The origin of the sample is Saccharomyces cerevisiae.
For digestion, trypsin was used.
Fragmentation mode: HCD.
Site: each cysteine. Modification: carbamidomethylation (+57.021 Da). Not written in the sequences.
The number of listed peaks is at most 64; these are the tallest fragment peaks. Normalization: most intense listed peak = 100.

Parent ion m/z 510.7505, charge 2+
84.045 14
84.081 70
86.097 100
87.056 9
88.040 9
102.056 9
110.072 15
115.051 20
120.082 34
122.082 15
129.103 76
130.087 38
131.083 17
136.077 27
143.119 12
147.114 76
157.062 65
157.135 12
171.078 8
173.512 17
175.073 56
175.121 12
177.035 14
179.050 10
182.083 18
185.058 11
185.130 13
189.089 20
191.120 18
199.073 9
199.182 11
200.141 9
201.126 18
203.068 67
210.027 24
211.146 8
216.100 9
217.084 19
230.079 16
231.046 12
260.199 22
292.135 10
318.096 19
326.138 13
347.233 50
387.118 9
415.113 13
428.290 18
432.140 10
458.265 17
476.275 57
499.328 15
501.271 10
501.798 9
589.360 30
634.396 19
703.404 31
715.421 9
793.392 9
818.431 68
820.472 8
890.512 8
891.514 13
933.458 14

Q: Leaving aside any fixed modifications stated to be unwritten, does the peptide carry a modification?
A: No.

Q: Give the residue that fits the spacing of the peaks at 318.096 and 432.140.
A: With a residue mass of 114.043, asparagine (N) matches the gap of 114.044.

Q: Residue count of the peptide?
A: Peptide length = 9 residues.

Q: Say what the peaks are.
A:
- 147.114: y1 +K
- 260.199: y2 +I
- 347.233: y3 +S
- 476.275: y4 +E
- 589.360: y5 +I
- 703.404: y6 +N
- 818.431: y7 +D
- 933.458: y8 +D
- 203.068: b2 +SD
- 318.096: b3 +D
- 432.140: b4 +N
- 129.103: y1-H2O
- 130.087: y1-NH3
- 458.265: y4-H2O
- 185.058: b2-H2O
- 415.113: b4-NH3
- 175.073: a2
- 189.089: internal ES-CO
- 199.073: internal ES-H2O
- 201.126: internal SI
- 217.084: internal ES
- 230.079: internal DN
- 84.045: E-H2O immonium
- 84.081: K-NH3 immonium
- 86.097: L/I immonium
- 87.056: N immonium
- 88.040: D immonium
- 102.056: E immonium

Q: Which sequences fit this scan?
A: SDDNIESIK - 99%